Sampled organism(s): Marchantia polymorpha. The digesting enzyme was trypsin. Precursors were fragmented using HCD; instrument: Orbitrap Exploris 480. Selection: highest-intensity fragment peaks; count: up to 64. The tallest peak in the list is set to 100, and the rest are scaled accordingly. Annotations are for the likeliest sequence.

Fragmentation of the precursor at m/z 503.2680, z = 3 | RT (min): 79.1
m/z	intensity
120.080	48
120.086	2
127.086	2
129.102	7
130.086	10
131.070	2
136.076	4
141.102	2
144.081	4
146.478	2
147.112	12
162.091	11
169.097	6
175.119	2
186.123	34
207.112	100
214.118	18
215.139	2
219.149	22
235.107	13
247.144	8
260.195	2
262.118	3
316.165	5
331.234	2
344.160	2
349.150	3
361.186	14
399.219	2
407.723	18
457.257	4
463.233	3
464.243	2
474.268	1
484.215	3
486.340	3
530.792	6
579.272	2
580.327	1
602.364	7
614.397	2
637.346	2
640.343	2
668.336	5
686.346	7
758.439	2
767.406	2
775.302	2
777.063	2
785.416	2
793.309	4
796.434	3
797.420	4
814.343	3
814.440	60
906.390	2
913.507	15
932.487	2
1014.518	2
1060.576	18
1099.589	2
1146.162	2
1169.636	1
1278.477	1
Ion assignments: 147.112 y1+ +K, 260.195 y2+ +L, 331.234 y3+ +A, 602.364 y5+ +RD, 814.440 y7+ +PD, 407.723 y7++, 913.507 y8+ +V, 457.257 y8++, 1060.576 y9+ +F, 530.792 y9++, 580.327 y10++ +V, 637.346 y11++ +N, 235.107 b2+ +SF, 349.150 b3+ +N, 129.102 y1-H2O+, 130.086 y1-NH3+, 796.434 y7-H2O+, 797.420 y7-NH3+, 207.112 a2+, 186.123 int. NV-CO, 214.118 int. NV, 219.149 int. VF-CO, 247.144 int. VF, 262.118 int. FN, 361.186 int. FNV, 484.215 int. PDRD, 668.336 int. PDRDAL, 120.080 imm(F)
Likeliest peptide: SFNVFVPDRDALK, probability 99%
Molecular formula: C69H106N18O20; Calculated monoisotopic mass: 1506.7831 Da; Error: -0.6 ppm; Backbone bonds with an ion: 9 of 12; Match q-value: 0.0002; Protein match: Uncharacterized protein (AXG93_163s1270, A0A176VCA7); Residues: 1072-1084; Taxon: Marchantia polymorpha; Residues the ladder does not order: S1-F2, P7-D8, R9-D10